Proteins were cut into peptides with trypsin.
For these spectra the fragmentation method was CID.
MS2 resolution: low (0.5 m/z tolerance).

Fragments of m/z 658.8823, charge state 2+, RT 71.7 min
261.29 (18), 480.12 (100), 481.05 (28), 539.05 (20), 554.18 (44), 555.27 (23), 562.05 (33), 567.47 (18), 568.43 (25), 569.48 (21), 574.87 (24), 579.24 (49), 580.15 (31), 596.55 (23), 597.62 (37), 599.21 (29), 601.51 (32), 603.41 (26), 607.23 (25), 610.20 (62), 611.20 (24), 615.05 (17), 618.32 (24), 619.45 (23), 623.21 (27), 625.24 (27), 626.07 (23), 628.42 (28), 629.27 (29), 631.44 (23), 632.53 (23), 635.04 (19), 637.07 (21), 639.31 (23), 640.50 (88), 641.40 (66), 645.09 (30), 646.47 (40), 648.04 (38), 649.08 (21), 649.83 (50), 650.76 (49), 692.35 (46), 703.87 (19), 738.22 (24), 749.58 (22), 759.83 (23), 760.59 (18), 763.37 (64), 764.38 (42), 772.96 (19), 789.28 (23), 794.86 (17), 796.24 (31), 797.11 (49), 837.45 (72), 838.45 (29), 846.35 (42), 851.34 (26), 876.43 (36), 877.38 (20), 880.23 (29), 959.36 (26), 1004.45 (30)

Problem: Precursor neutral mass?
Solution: (m/z − 1.00728) × 2 = 1315.750 Da.

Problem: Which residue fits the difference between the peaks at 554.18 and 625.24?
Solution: Here the gap is 71.06, a match for alanine (A) with its residue mass of 71.04.

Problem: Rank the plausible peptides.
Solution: GLAAQLALVDAFK (almost certain)

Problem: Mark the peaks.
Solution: 480.12 is y(4) | 481.05 is y(4) iso1 | 554.18 is b(6) | 579.24 is y(5) | 607.23 is b(7)-H2O | 625.24 is b(7) | 649.83 is parent-H2O 2+ | 692.35 is y(6) | 763.37 is y(7) | 837.45 is b(9) | 838.45 is b(9) iso1 | 876.43 is y(8) | 877.38 is y(8) iso1 | 1004.45 is y(9)

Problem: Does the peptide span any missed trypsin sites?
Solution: No.

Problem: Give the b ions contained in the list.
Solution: b6, b7 and b9.

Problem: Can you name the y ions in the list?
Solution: y4, y5, y6, y7, y8 and y9.

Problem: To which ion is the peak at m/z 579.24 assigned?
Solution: Ion y(5) is the peak at m/z 579.24: the last 5 residues (VDAFK), charge 1+.